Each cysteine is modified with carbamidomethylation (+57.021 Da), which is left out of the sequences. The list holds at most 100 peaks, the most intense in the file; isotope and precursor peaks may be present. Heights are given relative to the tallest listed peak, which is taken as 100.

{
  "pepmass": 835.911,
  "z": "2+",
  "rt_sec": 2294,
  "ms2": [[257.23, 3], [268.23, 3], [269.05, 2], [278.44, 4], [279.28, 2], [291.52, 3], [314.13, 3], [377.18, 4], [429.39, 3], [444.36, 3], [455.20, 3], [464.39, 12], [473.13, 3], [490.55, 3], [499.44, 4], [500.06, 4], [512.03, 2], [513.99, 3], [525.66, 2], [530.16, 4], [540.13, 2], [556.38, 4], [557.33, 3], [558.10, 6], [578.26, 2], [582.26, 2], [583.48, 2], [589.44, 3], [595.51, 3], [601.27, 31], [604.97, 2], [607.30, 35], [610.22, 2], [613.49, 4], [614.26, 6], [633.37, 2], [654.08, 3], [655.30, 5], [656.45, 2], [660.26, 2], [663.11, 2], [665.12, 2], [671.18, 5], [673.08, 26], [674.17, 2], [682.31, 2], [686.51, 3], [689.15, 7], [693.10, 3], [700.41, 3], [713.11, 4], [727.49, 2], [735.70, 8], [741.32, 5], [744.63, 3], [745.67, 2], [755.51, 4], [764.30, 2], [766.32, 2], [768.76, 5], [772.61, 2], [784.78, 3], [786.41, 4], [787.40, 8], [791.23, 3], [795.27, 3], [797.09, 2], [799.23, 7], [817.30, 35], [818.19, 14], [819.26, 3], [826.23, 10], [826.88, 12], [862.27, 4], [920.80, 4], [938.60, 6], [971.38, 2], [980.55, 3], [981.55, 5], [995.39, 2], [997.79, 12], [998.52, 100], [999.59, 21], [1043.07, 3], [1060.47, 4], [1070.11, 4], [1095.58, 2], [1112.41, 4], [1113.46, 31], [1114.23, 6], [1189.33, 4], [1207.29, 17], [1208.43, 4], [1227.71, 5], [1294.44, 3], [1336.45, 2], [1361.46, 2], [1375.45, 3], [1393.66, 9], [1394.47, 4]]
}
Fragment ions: {"377.18": "y3 +VPR[+6.0201]", "464.39": "y4 +S", "601.27": "y5 +H", "700.41": "y6 +V", "787.40": "y7 +S", "998.52": "y9 +PN", "1113.46": "y10 +D", "735.70": "y13^2+ +EDI", "558.10": "b5", "673.08": "b6 +D", "971.38": "b9 +PNS", "1207.29": "b11 +VH", "1294.44": "b12 +S", "1393.66": "b13 +V", "682.31": "y6-H2O", "980.55": "y9-H2O", "981.55": "y9-NH3", "1095.58": "y10-H2O", "540.13": "b5-H2O", "655.30": "b6-H2O", "1375.45": "b13-H2O", "530.16": "a5", "826.88": "precursor-H2O^2+", "656.45": "b6-H2O M+1", "674.17": "b6 M+1", "999.59": "y9 M+1", "1394.47": "b13 M+1"}
Interpretation: AEEDIDPNSVHSVPR[+6.0201] (high, 99%)
Calculated monoisotopic mass: 1669.8003 Da
Explained intensity: 50%
Protein: Fibulin-2 (Fbln2, P37889)
Protein positions: 407-421
Species: Mus musculus

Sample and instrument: Sample origin: Mus musculus. Sample conditions: strain: TtT/GF; material: cultured cells; silac mix: vehicle (light) and SB431542 TGFβ receptor I inhibitor (heavy); fraction: fraction 2. The proteins had been digested by trypsin. What were the spectra measured on? LTQ Orbitrap. Fragments were measured at unit resolution, so match them within 0.5 m/z.